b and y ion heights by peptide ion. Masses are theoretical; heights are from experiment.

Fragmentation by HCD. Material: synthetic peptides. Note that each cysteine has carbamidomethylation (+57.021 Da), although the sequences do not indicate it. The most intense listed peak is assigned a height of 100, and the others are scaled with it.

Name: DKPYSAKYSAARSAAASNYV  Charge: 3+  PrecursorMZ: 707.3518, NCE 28
> [118.09] 9 [y1]
> [244.13] 11 [b2]
> [281.15] 27 [y2]
> [748.88] 7 [b14++]
> [784.40] 6 [b15++]
> [790.41] 9 [b7]
> [819.92] 16 [b16++]
> [863.43] 27 [b17++]
> [920.45] 100 [b18++]
> [938.96] 13 [y18++]
> [1001.98] 17 [b19++]

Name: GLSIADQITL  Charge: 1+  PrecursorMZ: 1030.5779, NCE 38
> [132.10] 3 [y1]
> [171.11] 49 [b2]
> [233.15] 16 [y2]
> [258.14] 100 [b3]
> [346.23] 2 [y3]
> [371.23] 13 [b4]
> [442.27] 12 [b5]
> [557.29] 7 [b6]
> [685.35] 3 [b7]

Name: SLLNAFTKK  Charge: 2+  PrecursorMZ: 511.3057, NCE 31
> [147.11] 7 [y1]
> [201.12] 62 [b2]
> [275.21] 8 [y2]
> [314.21] 7 [b3]
> [354.71] 3 [y6++]
> [376.26] 12 [y3]
> [411.25] 30 [y7++]
> [428.25] 2 [b4]
> [467.79] 10 [y8++]
> [499.29] 4 [b5]
> [523.32] 14 [y4]
> [594.36] 23 [y5]
> [708.40] 76 [y6]
> [821.49] 100 [y7]
> [934.57] 2 [y8]

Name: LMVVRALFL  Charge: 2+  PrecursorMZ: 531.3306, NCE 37
> [132.10] 12 [y1]
> [245.13] 20 [b2]
> [279.17] 14 [y2]
> [344.20] 3 [b3]
> [599.37] 7 [b5]
> [619.39] 9 [y5]
> [670.41] 16 [b6]
> [718.46] 34 [y6]
> [783.49] 18 [b7]
> [817.53] 100 [y7]
> [930.56] 6 [b8]
> [948.57] 36 [y8]

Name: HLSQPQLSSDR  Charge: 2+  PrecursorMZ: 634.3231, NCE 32
> [175.12] 14 [y1]
> [251.15] 80 [b2]
> [338.18] 7 [b3]
> [377.18] 2 [y3]
> [401.71] 1 [y7++]
> [464.21] 4 [y4]
> [466.24] 10 [b4]
> [565.79] 1 [y10++]
> [577.29] 6 [y5]
> [691.35] 1 [b6]
> [705.35] 2 [y6]
> [802.41] 49 [y7]
> [804.44] 1 [b7]
> [891.47] 1 [b8]
> [930.46] 11 [y8]
> [1017.50] 100 [y9]
> [1093.53] 2 [b10]
> [1130.58] 23 [y10]

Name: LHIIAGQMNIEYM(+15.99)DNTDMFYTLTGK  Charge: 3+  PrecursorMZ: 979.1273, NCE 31
> [147.11] 20 [y1]
> [204.13] 45 [y2]
> [251.15] 100 [b2]
> [305.18] 58 [y3]
> [364.23] 73 [b3]
> [418.27] 41 [y4]
> [477.32] 24 [b4]
> [519.31] 54 [y5]
> [548.36] 30 [b5]
> [682.38] 39 [y6]
> [733.44] 31 [b7]
> [829.45] 28 [y7]
> [864.48] 22 [b8]
> [978.52] 52 [b9]
> [1075.51] 21 [y9]
> [1405.63] 16 [y12]

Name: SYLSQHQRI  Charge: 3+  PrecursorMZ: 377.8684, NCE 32
> [132.10] 47 [y1]
> [277.16] 13 [y4++]
> [288.20] 21 [y2]
> [384.71] 69 [y6++]
> [416.26] 44 [y3]
> [553.32] 100 [y4]
> [681.38] 18 [y5]
> [768.41] 53 [y6]